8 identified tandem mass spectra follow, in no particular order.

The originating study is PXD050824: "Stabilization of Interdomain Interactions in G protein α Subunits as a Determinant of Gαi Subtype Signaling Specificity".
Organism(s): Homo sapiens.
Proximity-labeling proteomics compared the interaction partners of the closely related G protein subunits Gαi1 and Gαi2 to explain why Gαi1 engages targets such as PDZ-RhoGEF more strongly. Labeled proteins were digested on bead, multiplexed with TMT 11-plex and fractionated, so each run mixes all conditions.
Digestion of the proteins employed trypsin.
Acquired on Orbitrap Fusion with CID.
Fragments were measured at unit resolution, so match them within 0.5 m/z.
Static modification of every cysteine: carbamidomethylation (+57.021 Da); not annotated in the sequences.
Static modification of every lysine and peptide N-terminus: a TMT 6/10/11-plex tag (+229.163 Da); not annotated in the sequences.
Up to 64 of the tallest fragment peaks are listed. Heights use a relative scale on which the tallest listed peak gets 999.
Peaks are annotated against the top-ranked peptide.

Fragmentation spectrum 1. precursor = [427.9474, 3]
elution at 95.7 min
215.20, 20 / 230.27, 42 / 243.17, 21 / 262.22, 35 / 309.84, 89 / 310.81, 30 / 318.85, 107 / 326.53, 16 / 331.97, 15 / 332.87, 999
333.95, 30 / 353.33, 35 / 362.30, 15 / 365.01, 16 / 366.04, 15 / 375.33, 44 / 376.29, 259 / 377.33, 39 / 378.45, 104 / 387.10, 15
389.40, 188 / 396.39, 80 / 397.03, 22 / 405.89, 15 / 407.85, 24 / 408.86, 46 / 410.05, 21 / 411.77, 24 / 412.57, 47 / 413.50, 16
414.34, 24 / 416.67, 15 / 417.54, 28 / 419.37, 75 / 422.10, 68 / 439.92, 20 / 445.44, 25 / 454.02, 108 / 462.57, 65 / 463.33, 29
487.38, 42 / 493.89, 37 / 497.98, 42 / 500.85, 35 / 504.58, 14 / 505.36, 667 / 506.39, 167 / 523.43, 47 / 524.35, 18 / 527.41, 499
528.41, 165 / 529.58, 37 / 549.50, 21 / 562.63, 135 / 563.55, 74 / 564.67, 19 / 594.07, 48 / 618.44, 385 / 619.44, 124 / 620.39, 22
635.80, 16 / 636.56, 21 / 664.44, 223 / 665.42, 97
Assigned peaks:
y1 +K: 376.29
y2 +E: 505.36
y3 +I: 618.44
y3++: 309.84
y4++ +H: 378.45
b2 +IA: 414.34
b3 +L: 527.41
b4 +H: 664.44
b4++: 332.87
b5++ +I: 389.40
b6++ +E: 454.02
y2-H2O: 487.38
b2-H2O: 396.39
y1 13C: 377.33
y2 13C: 506.39
b3 13C: 528.41
y3 13C: 619.44
b4 13C: 665.42
Proposed peptides:
1) IALHIEK, probability 0.95

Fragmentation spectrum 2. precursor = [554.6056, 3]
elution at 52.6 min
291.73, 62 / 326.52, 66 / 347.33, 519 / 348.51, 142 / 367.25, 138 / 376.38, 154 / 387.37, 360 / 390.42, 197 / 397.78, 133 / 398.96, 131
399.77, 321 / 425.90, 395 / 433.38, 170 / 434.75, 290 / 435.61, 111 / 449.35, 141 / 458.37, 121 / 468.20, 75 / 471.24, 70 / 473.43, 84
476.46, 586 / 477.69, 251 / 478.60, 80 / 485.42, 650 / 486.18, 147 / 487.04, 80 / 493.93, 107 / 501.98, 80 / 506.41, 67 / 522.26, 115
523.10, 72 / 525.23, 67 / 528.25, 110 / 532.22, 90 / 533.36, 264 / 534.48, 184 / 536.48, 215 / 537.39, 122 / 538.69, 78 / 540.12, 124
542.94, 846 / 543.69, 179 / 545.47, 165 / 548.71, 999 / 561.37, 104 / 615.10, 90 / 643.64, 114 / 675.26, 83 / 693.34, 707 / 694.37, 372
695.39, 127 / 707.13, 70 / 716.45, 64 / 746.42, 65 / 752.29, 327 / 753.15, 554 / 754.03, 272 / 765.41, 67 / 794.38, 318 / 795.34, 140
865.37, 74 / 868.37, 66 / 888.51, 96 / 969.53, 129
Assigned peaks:
y3 +CNR: 449.35
y5 +PF: 693.34
y5++: 347.33
y6 +T: 794.38
y6++: 397.78
y7 +A: 865.37
y7++: 433.38
b1 +H: 367.25
b3++ +NT: 291.73
b6 +NTA: 868.37
b6++: 434.75
b7 +T: 969.53
b7++: 485.42
y5-H2O: 675.26
b6-H2O++: 425.90
b7-H2O++: 476.46
p-H2O+++: 548.71
y5 13C: 694.37
y6 13C: 795.34
Proposed peptides:
1) HNTNTATPFCNR, probability 0.99

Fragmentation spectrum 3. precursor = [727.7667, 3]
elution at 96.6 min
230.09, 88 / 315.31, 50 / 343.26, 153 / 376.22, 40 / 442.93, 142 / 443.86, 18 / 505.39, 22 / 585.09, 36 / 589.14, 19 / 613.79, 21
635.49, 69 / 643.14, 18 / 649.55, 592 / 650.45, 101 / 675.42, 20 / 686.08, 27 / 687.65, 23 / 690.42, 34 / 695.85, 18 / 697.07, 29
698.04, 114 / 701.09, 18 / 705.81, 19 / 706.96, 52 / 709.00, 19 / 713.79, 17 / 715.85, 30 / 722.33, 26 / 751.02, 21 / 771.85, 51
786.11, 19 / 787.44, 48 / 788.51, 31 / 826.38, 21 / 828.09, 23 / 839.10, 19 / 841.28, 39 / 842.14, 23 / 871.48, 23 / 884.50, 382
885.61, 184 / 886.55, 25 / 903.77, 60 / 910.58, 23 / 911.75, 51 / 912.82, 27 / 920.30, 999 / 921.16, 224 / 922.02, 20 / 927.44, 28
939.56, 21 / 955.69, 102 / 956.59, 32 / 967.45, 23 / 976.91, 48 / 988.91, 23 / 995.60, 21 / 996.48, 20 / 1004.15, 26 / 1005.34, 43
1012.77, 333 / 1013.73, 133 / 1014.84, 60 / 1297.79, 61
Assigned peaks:
y1 +K: 376.22
y2 +E: 505.39
y4 +GQ: 690.42
y5 +P: 787.44
y6 +P: 884.50
y6++: 442.93
y8++ +KE: 686.08
y11++ +LGN: 828.09
y12++ +S: 871.48
y13++ +P: 920.30
b1 +L: 343.26
b7++: 585.09
b8 +E: 1297.79
b8++: 649.55
b9++ +P: 698.04
a1: 315.31
y5 13C: 788.51
y6 13C: 885.61
Proposed peptides:
1) LPSLGNKEPPGQEK, probability 0.99

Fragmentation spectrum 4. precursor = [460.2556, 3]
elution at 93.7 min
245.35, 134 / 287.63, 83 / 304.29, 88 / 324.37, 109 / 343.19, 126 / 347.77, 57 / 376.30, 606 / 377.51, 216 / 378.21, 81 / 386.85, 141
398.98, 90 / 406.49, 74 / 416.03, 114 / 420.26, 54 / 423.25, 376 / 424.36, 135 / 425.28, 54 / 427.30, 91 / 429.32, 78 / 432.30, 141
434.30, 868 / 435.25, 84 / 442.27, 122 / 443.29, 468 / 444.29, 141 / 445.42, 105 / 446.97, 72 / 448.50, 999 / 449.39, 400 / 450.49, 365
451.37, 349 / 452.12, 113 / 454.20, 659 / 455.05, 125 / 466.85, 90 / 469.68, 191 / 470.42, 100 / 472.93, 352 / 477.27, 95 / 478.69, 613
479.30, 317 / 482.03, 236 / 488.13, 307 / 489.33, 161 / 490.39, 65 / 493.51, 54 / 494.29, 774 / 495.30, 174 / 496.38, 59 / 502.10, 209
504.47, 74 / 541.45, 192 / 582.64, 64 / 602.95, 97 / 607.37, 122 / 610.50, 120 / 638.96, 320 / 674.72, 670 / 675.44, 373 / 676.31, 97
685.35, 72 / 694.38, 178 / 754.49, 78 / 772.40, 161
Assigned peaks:
y3 +FTR: 423.25
y4 +A: 494.29
y5 +L: 607.37
y5++: 304.29
y6 +S: 694.38
y6++: 347.77
b4: 685.35
b5 +S: 772.40
b5++: 386.85
b6++ +L: 443.29
b7++ +A: 478.69
b9++ +FT: 602.95
y4-NH3: 477.27
b2-H2O: 442.27
b5-H2O: 754.49
b6-H2O++: 434.30
a2: 432.30
y3 13C: 424.36
y4 13C: 495.30
Proposed peptides:
1) ETPQSLAFTR, probability 0.90

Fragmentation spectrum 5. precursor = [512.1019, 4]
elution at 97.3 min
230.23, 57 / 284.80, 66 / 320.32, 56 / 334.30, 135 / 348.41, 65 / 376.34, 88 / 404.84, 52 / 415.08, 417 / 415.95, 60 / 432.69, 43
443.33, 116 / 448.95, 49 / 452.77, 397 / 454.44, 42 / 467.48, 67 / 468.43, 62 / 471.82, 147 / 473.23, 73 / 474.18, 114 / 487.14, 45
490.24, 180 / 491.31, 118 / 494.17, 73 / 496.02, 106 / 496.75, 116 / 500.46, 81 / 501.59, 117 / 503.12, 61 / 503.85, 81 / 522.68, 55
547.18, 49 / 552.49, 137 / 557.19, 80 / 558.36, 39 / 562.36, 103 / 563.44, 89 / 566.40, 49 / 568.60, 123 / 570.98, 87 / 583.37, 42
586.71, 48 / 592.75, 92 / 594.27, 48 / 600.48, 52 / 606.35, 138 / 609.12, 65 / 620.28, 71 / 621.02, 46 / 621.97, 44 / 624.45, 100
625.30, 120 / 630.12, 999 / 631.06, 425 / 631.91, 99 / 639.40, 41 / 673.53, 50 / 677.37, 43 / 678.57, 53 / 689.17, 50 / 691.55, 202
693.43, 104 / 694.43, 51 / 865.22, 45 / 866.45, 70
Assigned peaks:
y1 +K: 376.34
y6++: 552.49
y7++ +I: 609.12
y8++ +E: 673.53
y9+++ +K: 568.60
b3++ +IKE: 415.08
b4++ +I: 471.82
b6++ +AV: 557.19
Proposed peptides:
1) IKEIAVTVKK, probability 0.90

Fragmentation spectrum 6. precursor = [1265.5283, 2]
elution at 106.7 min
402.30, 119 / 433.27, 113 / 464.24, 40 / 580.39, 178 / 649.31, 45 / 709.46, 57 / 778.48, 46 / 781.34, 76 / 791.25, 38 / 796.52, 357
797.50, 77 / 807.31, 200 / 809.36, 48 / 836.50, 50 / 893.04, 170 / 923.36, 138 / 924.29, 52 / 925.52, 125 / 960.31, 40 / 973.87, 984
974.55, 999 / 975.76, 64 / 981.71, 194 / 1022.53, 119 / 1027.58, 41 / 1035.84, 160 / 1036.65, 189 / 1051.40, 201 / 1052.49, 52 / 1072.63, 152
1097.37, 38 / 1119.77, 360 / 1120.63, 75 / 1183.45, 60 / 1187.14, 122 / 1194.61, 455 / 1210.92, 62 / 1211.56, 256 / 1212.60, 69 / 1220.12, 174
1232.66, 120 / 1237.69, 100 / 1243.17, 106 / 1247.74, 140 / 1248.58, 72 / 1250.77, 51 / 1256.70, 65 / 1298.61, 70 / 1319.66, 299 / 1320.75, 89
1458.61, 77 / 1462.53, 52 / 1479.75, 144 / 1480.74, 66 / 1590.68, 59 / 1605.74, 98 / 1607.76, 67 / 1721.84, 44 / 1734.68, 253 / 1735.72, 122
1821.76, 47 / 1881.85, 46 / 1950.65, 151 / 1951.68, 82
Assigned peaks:
y2 +GK: 433.27
y3 +F: 580.39
y4 +E: 709.46
y5 +S: 796.52
y6 +E: 925.52
y7 +F: 1072.63
y8 +C: 1232.66
y9 +S: 1319.66
y10 +C: 1479.75
y11 +Q: 1607.76
y12 +N: 1721.84
y13 +C: 1881.85
b2 +GD: 402.30
b4 +CS: 649.31
b5 +C: 809.36
b6 +N: 923.36
b7 +Q: 1051.40
b8 +C: 1211.56
b9 +S: 1298.61
b10 +C: 1458.61
b11 +F: 1605.74
b12 +E: 1734.68
b13 +S: 1821.76
b14 +E: 1950.65
y5-H2O: 778.48
y11-NH3: 1590.68
b5-H2O: 791.25
a5: 781.34
a8: 1183.45
p-H2O++: 1256.70
y5 13C: 797.50
b6 13C: 924.29
b7 13C: 1052.49
b8 13C: 1212.60
y9 13C: 1320.75
y10 13C: 1480.74
b12 13C: 1735.72
b14 13C: 1951.68
Proposed peptides:
1) GDCSCNQCSCFESEFGK, probability 0.99

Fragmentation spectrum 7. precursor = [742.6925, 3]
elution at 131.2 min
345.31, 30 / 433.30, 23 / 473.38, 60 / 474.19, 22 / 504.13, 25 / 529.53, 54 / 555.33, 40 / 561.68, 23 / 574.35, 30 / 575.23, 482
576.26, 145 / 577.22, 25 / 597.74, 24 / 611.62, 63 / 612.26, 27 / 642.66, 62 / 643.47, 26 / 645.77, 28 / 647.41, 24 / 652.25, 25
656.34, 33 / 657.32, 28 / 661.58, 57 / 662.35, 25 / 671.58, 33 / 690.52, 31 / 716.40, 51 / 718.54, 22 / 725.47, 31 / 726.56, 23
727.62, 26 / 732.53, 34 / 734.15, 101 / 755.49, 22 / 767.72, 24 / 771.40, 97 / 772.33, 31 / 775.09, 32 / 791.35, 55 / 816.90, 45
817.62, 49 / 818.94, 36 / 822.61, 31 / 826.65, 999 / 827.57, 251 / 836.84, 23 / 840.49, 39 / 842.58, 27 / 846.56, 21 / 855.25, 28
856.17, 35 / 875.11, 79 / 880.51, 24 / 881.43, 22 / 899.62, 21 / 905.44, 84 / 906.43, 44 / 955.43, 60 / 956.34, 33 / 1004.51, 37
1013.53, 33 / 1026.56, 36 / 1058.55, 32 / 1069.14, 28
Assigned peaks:
y9: 905.44
y10 +V: 1004.51
y16++: 826.65
b3 +DDD: 575.23
b6 +PHA: 880.51
b3 13C: 576.26
y9 13C: 906.43
Proposed peptides:
1) DDDPHANDLVGGLMSDGLR, probability 0.98

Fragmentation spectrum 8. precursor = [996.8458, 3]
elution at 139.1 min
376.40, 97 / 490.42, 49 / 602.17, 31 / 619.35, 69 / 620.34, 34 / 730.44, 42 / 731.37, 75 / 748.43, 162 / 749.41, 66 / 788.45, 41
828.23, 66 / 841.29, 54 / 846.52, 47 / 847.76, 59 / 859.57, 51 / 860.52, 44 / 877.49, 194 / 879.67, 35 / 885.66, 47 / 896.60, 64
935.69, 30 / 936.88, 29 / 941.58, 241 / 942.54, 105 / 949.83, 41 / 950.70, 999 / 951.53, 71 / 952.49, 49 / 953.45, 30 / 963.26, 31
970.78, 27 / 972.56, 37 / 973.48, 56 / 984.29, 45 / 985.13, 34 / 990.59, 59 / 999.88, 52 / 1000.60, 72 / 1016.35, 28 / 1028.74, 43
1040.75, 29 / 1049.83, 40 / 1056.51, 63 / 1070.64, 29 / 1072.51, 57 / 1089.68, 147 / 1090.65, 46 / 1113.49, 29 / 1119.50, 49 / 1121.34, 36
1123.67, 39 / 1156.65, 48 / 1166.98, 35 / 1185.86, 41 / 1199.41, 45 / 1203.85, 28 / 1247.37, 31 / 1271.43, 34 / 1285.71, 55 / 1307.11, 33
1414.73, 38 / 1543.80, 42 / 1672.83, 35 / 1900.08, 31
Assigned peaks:
y1 +K: 376.40
y2 +N: 490.42
y3 +E: 619.35
y4 +E: 748.43
y5 +E: 877.49
y6 +L: 990.59
y7 +V: 1089.68
b6: 941.58
b7 +S: 1028.74
b8 +Q: 1156.65
b9 +E: 1285.71
b10 +E: 1414.73
b11 +E: 1543.80
b12 +E: 1672.83
b14 +NI: 1900.08
b14++: 950.70
b16++ +VL: 1056.51
b17++ +E: 1121.34
y4-H2O: 730.44
y4-NH3: 731.37
y3 13C: 620.34
y4 13C: 749.41
b6 13C: 942.54
y7 13C: 1090.65
Proposed peptides:
1) ELENLLSQEEEENIVLEEENK, probability 0.99